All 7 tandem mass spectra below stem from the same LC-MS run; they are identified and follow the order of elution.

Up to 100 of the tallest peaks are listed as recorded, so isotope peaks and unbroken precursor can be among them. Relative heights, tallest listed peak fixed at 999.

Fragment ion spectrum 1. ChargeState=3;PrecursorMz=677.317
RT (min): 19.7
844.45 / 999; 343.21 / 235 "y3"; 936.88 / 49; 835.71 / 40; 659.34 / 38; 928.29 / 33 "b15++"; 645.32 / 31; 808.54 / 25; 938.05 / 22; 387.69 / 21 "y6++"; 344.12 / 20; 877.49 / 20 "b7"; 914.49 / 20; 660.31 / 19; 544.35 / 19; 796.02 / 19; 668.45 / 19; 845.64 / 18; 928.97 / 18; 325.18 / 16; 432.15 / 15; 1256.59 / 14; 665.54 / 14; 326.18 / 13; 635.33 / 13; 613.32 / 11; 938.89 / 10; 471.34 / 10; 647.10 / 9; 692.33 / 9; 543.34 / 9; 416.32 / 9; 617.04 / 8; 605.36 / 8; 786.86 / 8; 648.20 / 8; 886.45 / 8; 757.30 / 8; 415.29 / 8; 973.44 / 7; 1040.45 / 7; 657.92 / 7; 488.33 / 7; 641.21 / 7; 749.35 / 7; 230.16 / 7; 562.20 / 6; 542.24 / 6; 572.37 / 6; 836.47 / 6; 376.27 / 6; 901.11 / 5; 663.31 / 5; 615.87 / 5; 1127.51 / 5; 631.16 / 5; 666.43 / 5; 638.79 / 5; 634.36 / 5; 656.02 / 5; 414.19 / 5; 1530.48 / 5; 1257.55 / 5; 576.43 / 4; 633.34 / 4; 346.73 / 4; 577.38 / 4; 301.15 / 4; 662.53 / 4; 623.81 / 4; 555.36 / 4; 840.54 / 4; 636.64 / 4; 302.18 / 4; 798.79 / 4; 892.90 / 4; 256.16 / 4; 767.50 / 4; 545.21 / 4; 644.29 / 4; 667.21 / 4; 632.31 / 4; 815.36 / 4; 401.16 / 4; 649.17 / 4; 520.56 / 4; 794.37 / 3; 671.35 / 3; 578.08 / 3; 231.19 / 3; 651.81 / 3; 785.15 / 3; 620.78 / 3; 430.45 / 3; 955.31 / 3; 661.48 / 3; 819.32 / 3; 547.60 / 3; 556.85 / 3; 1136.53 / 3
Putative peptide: (+229.16)-NGSFGGQYSEC(+57.02)RDPAR
Confidence in the match: very likely
Lower-ranked matches: n/a
Monoisotopic mass: 2028.9275 Da; Observed mass: 2028.929 Da

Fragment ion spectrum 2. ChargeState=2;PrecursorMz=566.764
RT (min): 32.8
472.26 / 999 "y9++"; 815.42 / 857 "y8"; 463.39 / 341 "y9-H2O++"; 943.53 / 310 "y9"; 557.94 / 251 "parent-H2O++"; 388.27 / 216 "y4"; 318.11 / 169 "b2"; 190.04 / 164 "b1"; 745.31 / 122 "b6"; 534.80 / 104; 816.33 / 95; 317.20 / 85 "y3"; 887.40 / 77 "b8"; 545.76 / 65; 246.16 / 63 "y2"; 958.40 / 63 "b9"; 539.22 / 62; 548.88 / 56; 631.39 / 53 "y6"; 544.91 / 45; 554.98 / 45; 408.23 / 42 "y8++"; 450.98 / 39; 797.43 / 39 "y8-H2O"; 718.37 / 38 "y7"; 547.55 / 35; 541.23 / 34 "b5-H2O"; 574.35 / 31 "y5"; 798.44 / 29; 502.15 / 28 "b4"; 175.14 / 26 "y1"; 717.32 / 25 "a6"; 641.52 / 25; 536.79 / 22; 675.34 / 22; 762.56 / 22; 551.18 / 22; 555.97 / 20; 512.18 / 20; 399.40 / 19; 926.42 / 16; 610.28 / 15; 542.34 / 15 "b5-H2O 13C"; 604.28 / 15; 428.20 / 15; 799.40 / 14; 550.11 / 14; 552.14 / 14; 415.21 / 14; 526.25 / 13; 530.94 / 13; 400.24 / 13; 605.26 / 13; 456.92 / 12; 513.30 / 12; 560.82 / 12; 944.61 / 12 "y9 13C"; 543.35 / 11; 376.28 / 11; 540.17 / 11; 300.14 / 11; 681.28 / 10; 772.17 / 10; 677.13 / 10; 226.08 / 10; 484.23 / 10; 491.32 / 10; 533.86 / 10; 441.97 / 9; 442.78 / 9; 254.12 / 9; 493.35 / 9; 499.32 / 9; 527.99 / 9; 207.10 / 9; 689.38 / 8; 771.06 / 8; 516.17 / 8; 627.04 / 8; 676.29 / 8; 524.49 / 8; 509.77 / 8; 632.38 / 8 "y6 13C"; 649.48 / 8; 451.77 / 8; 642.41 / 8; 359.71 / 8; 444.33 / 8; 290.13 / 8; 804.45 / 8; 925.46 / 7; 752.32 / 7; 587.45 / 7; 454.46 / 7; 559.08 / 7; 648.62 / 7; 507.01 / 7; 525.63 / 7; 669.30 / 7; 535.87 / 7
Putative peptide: (+42.01)-M(+15.99)QPSGWAAAR
Confidence in the match: near certain
Lower-ranked matches: n/a
Monoisotopic mass: 1131.5131 Da; Observed mass: 1131.513 Da

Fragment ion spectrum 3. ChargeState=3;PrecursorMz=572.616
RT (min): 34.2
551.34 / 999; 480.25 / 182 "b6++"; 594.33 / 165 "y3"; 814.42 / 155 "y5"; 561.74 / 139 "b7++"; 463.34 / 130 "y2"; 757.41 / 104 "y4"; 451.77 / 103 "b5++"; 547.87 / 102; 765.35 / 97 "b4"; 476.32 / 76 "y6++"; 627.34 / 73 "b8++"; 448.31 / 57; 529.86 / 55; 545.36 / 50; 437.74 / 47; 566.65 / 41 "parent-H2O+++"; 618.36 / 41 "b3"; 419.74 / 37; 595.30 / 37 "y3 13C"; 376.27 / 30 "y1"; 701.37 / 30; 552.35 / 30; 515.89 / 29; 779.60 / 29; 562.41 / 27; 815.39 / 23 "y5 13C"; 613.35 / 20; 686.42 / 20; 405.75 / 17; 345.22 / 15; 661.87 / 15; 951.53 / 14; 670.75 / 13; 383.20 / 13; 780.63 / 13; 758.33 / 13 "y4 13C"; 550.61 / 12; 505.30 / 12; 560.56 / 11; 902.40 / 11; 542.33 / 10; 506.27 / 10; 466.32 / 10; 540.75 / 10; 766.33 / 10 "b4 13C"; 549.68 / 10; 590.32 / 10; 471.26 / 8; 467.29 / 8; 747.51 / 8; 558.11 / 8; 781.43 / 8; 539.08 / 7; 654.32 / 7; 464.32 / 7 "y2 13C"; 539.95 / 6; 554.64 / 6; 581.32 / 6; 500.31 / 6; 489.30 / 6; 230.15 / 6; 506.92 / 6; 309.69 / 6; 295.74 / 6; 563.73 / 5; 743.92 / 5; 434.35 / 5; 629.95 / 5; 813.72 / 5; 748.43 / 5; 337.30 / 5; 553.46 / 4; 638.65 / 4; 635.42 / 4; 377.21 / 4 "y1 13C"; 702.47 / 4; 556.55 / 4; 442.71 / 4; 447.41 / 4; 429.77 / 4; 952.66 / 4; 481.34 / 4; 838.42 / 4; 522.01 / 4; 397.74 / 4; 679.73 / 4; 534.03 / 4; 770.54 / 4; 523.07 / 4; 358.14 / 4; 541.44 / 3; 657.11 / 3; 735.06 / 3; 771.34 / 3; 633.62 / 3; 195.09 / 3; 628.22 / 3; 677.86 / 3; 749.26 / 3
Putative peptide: (+229.16)-DC(+57.02)IM(+15.99)HGYMSK(+229.16)
Confidence in the match: near certain
Lower-ranked matches: n/a
Monoisotopic mass: 1714.8247 Da; Observed mass: 1714.826 Da

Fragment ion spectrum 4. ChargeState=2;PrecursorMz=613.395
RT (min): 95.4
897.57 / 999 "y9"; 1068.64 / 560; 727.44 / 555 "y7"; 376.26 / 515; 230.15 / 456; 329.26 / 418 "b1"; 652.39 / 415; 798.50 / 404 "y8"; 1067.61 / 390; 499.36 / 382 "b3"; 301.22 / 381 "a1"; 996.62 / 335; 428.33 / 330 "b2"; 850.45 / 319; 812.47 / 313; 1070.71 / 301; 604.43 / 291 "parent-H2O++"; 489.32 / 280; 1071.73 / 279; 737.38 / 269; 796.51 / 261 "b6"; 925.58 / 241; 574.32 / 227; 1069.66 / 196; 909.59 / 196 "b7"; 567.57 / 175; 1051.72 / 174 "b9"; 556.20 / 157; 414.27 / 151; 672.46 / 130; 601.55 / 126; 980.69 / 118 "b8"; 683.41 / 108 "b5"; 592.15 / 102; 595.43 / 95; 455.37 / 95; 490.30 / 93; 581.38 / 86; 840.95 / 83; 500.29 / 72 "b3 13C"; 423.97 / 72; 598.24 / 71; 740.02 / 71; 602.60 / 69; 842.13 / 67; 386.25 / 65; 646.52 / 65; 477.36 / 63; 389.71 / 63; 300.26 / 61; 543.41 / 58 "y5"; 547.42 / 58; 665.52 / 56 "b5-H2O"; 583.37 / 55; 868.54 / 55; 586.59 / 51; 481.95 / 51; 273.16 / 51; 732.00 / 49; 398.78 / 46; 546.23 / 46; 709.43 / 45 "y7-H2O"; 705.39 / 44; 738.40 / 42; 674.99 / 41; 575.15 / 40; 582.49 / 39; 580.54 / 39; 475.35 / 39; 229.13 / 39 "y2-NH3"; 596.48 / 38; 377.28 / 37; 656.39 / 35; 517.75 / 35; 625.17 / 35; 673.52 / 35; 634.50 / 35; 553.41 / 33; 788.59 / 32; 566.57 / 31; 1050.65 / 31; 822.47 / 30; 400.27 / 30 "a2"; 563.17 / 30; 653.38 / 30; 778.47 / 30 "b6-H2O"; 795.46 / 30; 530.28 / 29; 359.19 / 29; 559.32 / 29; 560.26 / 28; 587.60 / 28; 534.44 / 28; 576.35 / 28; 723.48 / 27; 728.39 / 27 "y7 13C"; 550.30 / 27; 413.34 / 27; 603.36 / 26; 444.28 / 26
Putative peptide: (+229.16)-VVAPSIIAAR
Confidence in the match: near certain
Lower-ranked matches: n/a
Monoisotopic mass: 1224.7757 Da; Observed mass: 1224.775 Da

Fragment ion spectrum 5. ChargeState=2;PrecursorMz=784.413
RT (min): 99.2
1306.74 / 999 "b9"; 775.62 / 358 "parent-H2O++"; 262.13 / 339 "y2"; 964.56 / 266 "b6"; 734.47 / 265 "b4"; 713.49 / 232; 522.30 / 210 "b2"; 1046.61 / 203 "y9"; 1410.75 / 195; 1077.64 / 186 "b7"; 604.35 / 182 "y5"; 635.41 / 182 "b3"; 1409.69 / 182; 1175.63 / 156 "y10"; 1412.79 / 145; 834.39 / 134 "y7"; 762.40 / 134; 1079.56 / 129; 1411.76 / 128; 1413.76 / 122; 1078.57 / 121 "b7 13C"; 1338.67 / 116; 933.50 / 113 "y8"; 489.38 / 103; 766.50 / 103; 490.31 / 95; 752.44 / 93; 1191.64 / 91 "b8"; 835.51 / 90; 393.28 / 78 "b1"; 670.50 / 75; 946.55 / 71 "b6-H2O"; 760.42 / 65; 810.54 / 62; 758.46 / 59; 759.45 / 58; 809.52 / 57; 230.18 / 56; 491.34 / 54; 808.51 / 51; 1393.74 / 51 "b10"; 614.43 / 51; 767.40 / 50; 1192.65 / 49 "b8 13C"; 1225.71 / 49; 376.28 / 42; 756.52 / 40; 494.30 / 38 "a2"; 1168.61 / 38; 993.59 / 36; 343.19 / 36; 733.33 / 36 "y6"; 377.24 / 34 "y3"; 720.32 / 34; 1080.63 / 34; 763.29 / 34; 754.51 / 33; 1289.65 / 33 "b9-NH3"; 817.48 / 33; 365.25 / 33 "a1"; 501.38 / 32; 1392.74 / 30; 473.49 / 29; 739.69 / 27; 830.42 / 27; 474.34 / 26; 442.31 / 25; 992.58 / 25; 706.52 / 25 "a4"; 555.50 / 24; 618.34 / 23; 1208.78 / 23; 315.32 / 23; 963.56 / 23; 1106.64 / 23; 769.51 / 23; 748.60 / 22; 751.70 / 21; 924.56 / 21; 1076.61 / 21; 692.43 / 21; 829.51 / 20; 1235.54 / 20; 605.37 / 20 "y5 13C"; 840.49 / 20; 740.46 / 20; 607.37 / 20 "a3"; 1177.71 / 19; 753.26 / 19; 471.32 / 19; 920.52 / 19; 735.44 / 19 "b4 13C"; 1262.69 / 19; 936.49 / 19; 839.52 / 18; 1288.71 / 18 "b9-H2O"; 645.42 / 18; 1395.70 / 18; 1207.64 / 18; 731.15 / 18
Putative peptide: (+229.16)-YELVTELNDSR
Confidence in the match: near certain
Lower-ranked matches: n/a
Monoisotopic mass: 1566.8092 Da; Observed mass: 1566.811 Da

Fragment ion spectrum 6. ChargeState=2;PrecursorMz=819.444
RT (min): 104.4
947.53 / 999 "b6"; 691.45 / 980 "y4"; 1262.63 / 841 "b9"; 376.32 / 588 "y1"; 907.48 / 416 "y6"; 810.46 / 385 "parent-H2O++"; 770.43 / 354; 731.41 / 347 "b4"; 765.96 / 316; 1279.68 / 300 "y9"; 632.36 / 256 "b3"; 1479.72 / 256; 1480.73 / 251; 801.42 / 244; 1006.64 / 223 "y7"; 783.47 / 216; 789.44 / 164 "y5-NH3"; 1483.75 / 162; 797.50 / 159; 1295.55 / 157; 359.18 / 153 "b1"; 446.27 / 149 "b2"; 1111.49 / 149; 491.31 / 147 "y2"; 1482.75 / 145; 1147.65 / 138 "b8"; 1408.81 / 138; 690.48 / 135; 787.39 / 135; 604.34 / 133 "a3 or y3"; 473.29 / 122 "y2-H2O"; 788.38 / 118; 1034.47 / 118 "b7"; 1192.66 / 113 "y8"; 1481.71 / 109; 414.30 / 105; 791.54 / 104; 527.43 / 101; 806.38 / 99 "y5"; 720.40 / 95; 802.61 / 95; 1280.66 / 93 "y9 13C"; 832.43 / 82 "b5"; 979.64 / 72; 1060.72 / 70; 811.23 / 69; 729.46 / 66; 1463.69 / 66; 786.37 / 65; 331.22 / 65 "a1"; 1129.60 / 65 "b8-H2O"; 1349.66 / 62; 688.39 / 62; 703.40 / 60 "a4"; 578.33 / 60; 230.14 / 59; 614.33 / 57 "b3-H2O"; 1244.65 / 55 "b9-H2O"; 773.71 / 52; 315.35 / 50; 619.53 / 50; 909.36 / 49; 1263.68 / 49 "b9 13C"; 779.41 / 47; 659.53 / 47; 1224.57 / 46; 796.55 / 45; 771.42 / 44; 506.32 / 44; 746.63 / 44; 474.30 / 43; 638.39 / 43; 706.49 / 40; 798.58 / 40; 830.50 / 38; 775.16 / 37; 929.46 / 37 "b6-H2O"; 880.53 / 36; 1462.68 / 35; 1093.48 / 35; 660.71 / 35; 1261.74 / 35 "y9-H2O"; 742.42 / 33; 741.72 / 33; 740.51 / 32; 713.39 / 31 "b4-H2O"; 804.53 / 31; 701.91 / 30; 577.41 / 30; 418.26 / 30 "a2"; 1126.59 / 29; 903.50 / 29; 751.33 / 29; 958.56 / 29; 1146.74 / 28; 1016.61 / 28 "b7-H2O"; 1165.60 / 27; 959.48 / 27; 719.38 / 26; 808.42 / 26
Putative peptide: (+229.16)-ESWVTDSIDK(+229.16)
Confidence in the match: near certain
Lower-ranked matches: n/a
Monoisotopic mass: 1636.8714 Da; Observed mass: 1636.873 Da

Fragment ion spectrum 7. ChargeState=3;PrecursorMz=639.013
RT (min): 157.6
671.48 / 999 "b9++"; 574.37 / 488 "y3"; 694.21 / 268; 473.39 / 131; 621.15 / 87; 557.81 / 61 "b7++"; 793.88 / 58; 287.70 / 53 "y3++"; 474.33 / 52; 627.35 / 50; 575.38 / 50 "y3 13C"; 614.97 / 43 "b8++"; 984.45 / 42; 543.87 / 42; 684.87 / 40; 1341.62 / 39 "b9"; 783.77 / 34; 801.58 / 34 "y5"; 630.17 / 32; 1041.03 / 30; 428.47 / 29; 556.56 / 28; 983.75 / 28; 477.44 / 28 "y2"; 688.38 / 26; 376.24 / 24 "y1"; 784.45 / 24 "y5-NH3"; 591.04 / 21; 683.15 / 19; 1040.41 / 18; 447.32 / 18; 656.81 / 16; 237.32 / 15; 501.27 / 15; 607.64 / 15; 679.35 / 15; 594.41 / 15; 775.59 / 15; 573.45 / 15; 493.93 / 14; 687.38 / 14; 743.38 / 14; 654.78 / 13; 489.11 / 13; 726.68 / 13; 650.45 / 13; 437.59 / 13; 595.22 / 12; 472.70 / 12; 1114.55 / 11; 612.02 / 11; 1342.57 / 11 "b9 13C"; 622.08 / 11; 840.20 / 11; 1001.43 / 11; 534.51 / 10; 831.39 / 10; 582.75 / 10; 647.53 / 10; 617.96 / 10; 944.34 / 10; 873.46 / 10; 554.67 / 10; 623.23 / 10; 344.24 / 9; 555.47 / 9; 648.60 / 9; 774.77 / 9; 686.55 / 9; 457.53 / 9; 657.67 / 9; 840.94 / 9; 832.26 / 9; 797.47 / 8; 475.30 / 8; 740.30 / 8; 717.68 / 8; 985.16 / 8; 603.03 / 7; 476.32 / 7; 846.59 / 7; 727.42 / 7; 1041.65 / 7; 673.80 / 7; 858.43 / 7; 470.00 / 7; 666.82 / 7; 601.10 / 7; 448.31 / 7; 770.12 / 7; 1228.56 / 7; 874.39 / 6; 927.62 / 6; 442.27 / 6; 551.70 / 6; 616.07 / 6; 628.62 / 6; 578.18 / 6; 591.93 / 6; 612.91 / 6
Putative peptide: (+229.16)-YPC(+57.02)FM(+15.99)GINIPTK(+229.16)
Confidence in the match: near certain
Lower-ranked matches: n/a
Monoisotopic mass: 1914.0149 Da; Observed mass: 1914.017 Da

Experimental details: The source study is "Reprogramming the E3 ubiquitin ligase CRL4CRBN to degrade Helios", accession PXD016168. Species: Homo sapiens. Sample conditions: run type: fraction series; strain: Jurkat; material: cells; health: T-cell acute lymphoblastic leukemia cell line; time: 4 hours; tmt channels: vehicle (DMSO) x3, ALV1 1 µM, ALV2 1 µM; fraction: 7. Protease for the digest: trypsin. Fragment spectra were generated by CID and measured on Orbitrap Fusion Lumos. The fragment scans are low resolution (about ±0.5 m/z).